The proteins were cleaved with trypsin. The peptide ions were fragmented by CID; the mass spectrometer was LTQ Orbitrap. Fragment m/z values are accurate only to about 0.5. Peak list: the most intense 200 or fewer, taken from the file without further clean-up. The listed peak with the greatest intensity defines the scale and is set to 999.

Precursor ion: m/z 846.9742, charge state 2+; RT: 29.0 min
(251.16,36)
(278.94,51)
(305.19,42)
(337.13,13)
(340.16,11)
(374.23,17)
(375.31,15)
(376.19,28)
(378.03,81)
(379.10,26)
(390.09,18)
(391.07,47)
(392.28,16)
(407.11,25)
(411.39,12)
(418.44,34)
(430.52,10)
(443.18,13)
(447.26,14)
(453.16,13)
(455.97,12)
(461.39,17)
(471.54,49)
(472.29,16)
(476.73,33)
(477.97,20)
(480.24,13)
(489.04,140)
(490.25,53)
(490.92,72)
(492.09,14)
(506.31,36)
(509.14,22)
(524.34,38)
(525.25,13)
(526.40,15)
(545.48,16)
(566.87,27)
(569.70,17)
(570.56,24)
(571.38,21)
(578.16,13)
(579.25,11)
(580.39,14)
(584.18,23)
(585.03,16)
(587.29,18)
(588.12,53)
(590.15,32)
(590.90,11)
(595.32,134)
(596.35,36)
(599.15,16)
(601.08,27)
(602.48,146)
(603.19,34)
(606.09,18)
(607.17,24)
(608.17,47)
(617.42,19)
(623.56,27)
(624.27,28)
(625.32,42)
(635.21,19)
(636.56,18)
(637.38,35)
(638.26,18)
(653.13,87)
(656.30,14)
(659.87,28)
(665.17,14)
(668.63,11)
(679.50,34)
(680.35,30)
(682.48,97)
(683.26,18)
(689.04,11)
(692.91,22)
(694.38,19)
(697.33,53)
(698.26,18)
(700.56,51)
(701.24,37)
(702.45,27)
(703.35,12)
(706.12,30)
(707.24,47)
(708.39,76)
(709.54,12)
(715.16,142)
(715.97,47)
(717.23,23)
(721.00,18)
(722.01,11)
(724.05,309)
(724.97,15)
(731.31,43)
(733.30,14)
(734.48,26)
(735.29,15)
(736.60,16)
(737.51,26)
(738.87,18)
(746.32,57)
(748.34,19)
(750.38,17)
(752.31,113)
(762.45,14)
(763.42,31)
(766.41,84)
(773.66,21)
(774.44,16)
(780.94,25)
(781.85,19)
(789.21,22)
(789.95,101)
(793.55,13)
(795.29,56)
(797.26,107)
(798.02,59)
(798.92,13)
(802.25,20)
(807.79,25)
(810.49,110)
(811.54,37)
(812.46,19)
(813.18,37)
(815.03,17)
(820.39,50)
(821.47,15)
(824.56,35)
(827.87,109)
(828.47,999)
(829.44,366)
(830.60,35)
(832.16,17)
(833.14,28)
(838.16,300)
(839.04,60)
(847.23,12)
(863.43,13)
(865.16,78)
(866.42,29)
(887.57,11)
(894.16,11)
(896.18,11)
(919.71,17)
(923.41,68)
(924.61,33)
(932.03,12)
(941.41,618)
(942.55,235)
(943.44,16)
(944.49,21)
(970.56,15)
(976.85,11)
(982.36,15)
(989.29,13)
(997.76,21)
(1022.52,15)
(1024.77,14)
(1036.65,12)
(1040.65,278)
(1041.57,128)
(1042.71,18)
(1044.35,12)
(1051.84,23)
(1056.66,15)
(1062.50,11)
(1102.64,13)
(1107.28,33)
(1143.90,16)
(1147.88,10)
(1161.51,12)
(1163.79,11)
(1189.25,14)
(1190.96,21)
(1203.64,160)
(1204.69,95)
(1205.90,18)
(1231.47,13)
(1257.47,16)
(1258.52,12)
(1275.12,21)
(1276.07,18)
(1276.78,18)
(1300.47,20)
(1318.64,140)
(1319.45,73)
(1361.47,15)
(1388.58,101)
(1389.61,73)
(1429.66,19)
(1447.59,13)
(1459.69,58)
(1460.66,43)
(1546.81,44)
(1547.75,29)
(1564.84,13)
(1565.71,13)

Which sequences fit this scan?
VFQDYVLPNKALASK
Certainty: 0.99

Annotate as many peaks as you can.
305.19 is y3; 489.04 is y5; 731.31 is y7; 828.47 is y8; 941.41 is y9; 1040.65 is y10; 1203.64 is y11; 602.48 is y11^2; 1318.64 is y12; 724.05 is y13^2; 797.26 is y14^2; 653.13 is b5; 752.31 is b6; 1388.58 is b12; 1459.69 is b13; 1546.81 is b14; 810.49 is y8-H2O; 923.41 is y9-H2O; 944.49 is b8-H2O; 625.32 is a5; 838.16 is prec-H2O^2; 829.44 is y8 isotope; 942.55 is y9 isotope; 1041.57 is y10 isotope; 1319.45 is y12 isotope; 1389.61 is b12 isotope; 1460.66 is b13 isotope; 1547.75 is b14 isotope

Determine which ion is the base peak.
It is y8 at m/z 828.47: the last 8 residues (PNKALASK), charge 1+.

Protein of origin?
Lipoprotein (lp_2350, F9UQQ2), residues 64 to 78.

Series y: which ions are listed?
y3, y5, y7, y8, y9, y10, y11, y12, y13 and y14.